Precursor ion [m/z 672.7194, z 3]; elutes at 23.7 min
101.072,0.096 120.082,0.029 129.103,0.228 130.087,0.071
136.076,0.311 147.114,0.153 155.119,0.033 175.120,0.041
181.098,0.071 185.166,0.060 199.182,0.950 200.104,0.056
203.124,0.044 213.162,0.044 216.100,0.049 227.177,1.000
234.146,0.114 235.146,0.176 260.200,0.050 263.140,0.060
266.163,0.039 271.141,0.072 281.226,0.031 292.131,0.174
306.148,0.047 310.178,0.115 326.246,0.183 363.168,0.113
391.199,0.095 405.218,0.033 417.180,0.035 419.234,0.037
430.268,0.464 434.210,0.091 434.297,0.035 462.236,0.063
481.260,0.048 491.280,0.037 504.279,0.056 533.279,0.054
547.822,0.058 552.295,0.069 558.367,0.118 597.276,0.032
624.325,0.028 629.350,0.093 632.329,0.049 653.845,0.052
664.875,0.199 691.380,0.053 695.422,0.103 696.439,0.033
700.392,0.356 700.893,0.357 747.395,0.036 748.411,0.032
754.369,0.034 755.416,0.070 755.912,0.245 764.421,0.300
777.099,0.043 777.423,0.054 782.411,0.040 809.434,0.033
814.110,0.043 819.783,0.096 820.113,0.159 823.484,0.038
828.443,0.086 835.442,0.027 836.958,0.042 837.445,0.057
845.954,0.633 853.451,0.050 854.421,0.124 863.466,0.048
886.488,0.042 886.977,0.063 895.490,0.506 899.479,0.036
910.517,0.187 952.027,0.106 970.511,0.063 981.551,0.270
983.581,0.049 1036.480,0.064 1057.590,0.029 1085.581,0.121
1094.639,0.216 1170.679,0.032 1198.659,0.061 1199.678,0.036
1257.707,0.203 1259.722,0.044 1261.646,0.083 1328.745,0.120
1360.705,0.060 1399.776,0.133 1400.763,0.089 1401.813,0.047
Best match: LLVYQAAYLASQHKPVSK
Match confidence: 99%
Other contenders: none close
Chemical formula: C94H150N24O25
Error: +7.9 ppm
Intensity explained: 77%
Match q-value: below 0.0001
From protein: Acyl-CoA dehydrogenase (DEACI_1119, A0A8S0XAY4)
Residues: 297-314
Residues whose order the peaks leave open: P15-V16
Assigned peaks: 147.11 is y(1), 234.15 is y(2), 430.27 is y(4), 558.37 is y(5), 695.42 is y(6), 823.48 is y(7), 910.52 is y(8), 981.55 is y(9), 491.28 is y(9)++, 1094.64 is y(10), 547.82 is y(10)++, 1257.71 is y(11), 629.35 is y(11)++, 1328.75 is y(12), 664.88 is y(12)++, 1399.78 is y(13), 700.39 is y(13)++, 764.42 is y(14)++, 845.95 is y(15)++, 895.49 is y(16)++, 952.03 is y(17)++, 227.18 is b(2), 326.25 is b(3), 129.10 is y(1)-H2O, 130.09 is y(1)-NH3, 691.38 is y(13)-H2O++, 755.42 is y(14)-H2O++, 755.91 is y(14)-NH3++, 837.45 is y(15)-NH3++, 886.49 is y(16)-H2O++, 886.98 is y(16)-NH3++, 199.18 is a(2), 185.17 is int(LV-CO), 200.10 is int(QA), 213.16 is int(LV), 216.10 is int(SQ), 235.15 is int(VY-CO), 263.14 is int(VY), 266.16 is int(HK), 271.14 is int(QAA), 292.13 is int(YQ), 306.15 is int(AAY), 363.17 is int(YQA), 391.20 is int(VYQ), 419.23 is int(AAYL), 462.24 is int(VYQA), 101.07 is imm(Q), 136.08 is imm(Y), 700.89 is y(13)++ iso1

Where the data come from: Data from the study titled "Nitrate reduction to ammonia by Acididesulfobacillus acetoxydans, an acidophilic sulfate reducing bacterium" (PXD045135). The biological source of the sample is Acididesulfobacillus acetoxydans. The peptides result from digestion with trypsin. Instrument and fragmentation method: Orbitrap Exploris 480, HCD.